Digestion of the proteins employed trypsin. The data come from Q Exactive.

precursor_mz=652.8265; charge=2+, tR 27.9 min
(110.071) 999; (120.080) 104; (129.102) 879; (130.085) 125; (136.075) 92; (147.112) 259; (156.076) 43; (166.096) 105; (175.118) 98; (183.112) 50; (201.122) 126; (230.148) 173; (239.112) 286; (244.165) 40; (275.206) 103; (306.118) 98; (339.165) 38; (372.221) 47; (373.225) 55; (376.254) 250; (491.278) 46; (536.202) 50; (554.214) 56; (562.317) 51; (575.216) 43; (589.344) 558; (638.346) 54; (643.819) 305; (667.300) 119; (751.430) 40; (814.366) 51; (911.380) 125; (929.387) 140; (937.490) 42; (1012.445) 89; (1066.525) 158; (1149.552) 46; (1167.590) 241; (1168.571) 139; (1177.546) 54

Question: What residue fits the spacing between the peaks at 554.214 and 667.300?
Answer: Gap 113.086: leucine or isoleucine (L/I), residue mass 113.084.

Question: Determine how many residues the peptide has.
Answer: It contains 11 residues.

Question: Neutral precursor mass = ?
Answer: From (m/z − 1.00728) × 2 we get 1303.638 Da.

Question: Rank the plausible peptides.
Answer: HTEGEIFDTKK
Assignment confidence: 99%
Alternatives: none in contention

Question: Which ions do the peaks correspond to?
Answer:
H immonium: 110.071
F immonium: 120.080
y1-H2O: 129.102
y1-NH3: 130.085
y1: 147.112
TK internal: 230.148
b2: 239.112
y2: 275.206
y3: 376.254
y4: 491.278
b5-H2O: 536.202
b5: 554.214
y5: 638.346
precursor-H2O 2+: 643.819
b6: 667.300
y6: 751.430
b7: 814.366
b8-H2O: 911.380
b8: 929.387
y8: 937.490
y9: 1066.525
y10: 1167.590

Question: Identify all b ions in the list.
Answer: b2, b5, b6, b7 and b8.

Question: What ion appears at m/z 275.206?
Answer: The ion y2 accounts for m/z 275.206: the last 2 residues (KK), charge 1+.